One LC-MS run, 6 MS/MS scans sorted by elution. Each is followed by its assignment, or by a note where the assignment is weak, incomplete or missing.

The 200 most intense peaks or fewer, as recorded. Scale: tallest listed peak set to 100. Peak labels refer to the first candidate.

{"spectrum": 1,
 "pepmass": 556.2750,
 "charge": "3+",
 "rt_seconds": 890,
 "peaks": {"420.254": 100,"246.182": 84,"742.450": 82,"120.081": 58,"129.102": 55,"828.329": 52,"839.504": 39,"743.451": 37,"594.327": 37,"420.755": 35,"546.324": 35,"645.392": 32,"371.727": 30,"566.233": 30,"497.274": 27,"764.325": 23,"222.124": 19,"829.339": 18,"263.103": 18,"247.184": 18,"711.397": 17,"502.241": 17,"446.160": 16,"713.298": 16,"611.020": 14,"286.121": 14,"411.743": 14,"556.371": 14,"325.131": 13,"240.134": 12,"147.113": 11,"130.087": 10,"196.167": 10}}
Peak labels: 420.254 y8²⁺; 246.182 y2; 742.450 y7; 120.081 imm(F); 129.102 y1-H2O; 828.329 b6; 839.504 y8; 743.451 y7 isotope; 594.327 internal-PPVGKD; 420.755 y8²⁺ isotope; 546.324 y5; 645.392 y6; 371.727 y7²⁺; 566.233 b4; 497.274 internal-PVGKD; 764.325 b6-CH4SO; 829.339 b6 isotope; 263.103 internal-FD; 247.184 y2 isotope; 713.298 b5; 286.121 b2-H2O; 411.743 y8-NH3²⁺; 240.134 b2-CH4SO; 147.113 y1; 130.087 y1-NH3
Potential peptides:
#1 (fo)-M(ox)KFDFDPPVGKDVK - probable, 90%
Formula: C76H115N17O23S

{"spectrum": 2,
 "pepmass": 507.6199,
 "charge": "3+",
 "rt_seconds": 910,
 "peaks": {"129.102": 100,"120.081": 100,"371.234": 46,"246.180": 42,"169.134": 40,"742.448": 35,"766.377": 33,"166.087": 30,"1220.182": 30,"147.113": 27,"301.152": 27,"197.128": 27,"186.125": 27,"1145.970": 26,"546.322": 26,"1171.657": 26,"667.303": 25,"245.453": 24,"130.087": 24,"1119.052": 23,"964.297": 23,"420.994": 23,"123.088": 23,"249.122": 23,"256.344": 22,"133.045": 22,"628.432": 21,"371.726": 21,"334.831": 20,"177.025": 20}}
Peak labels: 129.102 y1-H2O; 120.081 imm(F); 246.180 y2; 766.377 b6; 147.113 y1; 130.087 y1-NH3
Potential peptides:
#1 KFDFDLILPWVK - favoured, 75%

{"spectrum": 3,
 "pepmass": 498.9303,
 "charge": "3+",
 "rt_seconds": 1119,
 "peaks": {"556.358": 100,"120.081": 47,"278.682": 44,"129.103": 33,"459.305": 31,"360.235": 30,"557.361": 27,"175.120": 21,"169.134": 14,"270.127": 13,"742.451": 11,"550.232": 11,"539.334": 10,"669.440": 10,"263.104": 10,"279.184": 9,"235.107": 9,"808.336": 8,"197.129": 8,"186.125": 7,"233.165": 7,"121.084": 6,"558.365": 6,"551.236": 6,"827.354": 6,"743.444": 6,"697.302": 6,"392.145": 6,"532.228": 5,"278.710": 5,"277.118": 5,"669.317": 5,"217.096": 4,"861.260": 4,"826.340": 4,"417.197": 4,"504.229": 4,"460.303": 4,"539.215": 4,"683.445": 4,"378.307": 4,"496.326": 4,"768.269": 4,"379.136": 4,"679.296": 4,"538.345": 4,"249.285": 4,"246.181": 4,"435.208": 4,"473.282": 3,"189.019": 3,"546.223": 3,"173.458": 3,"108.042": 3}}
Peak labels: 120.081 imm(F); 129.103 y1-H2O; 742.451 y7; 263.104 b2; 235.107 a2; 121.084 imm(F) isotope; 246.181 y2
Potential peptides:
#1 FDFDNLPVGKDVK at M+1 - outside chance, 25%

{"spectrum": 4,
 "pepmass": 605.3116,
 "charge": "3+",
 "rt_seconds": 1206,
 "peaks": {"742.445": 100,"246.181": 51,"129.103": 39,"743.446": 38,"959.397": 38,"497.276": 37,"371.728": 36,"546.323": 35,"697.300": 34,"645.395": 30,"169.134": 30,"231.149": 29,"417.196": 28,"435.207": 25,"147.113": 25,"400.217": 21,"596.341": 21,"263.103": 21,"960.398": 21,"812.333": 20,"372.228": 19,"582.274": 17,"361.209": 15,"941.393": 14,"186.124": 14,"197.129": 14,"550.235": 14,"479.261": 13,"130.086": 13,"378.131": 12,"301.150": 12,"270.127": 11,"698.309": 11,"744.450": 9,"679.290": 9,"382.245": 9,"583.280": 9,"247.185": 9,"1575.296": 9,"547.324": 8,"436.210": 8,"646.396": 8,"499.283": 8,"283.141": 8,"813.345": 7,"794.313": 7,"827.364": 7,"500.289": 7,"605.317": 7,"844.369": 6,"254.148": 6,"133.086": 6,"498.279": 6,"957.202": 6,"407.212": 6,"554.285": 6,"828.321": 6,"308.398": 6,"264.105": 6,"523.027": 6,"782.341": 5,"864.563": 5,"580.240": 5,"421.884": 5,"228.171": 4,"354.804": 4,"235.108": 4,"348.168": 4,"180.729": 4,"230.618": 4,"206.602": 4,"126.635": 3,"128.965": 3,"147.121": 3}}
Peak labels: 742.445 y7; 246.181 y2; 129.103 y1-H2O; 743.446 y7 isotope; 959.397 b7; 497.276 internal-PVGKD; 371.728 y7²⁺; 546.323 y5; 697.300 b5; 645.395 y6; 169.134 internal-PV-CO; 417.196 b3-H2O; 435.207 b3; 147.113 y1; 400.217 internal-VGKD; 596.341 internal-PVGKDV; 263.103 internal-FD; 960.398 b7 isotope; 812.333 b6; 372.228 y7²⁺ isotope; 361.209 y3; 941.393 b7-H2O; 186.124 internal-GK; 197.129 internal-PV; 550.235 b4; 130.086 y1-NH3; 378.131 internal-DFD; 301.150 internal-GKD; 270.127 b2-H2O; 698.309 b5 isotope; 744.450 y7 2nd isotope; 679.290 b5-H2O; 382.245 internal-PVGK; 247.185 y2 isotope; 547.324 y5 isotope; 436.210 b3 isotope; 646.396 y6 isotope; 794.313 b6-H2O; 254.148 internal-PVG; 498.279 internal-PVGKD isotope; 407.212 a3; 264.105 internal-FD isotope; 228.171 y2-H2O; 235.108 internal-FD-CO
Potential peptides:
#1 (fo)-MKFDFDFLPVGKDVK - probable, 85%
Formula: C86H128N18O23S

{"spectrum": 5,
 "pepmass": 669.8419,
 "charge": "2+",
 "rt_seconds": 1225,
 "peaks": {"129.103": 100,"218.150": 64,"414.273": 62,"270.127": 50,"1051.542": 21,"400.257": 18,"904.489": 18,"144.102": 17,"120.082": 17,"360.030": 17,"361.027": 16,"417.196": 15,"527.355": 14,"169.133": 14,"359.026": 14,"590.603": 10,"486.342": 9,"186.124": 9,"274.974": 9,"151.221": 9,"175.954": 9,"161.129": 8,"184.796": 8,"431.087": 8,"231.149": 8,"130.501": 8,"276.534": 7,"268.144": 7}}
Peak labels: 129.103 y1-H2O; 400.257 y4; 120.082 imm(F); 186.124 y2-H2O
Potential peptides:
#1 KFDFDGDLPVGK at M+1 - uncertain, 60%

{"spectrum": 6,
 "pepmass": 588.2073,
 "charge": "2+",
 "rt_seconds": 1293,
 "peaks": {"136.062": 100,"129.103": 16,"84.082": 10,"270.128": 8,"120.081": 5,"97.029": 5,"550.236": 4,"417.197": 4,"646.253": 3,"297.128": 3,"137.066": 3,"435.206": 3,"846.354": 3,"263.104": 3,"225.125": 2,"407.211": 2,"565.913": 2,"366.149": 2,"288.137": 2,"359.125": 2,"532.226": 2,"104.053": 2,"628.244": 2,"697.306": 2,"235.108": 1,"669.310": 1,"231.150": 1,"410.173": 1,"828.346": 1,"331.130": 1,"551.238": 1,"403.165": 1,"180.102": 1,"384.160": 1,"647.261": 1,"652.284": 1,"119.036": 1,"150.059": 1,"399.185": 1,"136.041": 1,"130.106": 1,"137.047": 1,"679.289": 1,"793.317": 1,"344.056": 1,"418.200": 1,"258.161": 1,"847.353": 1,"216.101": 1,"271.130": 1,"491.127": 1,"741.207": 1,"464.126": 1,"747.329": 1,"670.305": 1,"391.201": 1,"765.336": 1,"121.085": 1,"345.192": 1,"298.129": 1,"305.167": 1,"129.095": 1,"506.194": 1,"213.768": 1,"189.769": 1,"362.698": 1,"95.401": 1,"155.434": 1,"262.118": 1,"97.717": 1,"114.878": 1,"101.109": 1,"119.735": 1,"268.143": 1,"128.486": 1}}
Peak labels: 84.082 imm(K-NH3); 270.128 b2-H2O; 120.081 imm(F); 550.236 b4; 417.197 b3-H2O; 435.206 b3; 407.211 a3; 288.137 b2; 532.226 b4-H2O; 104.053 imm(M); 697.306 b5; 669.310 a5; 551.238 b4 isotope; 679.289 b5-H2O; 418.200 b3-H2O isotope; 271.130 b2-H2O isotope; 741.207 y6; 121.085 imm(F) isotope; 101.109 imm(K)
Potential peptides:
#1 (fo)-MKFDFDDDD - probable, 90%
Formula: C50H66N10O21S

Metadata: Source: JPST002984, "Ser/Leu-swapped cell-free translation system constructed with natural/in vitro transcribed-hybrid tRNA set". Recorded for this sample: organism: none (cell-free translation system, Escherichia coli components); material: cell-free translation products (peptides). Proteolytic enzyme: trypsin. Recorded with HCD fragmentation (instrument: Q Exactive).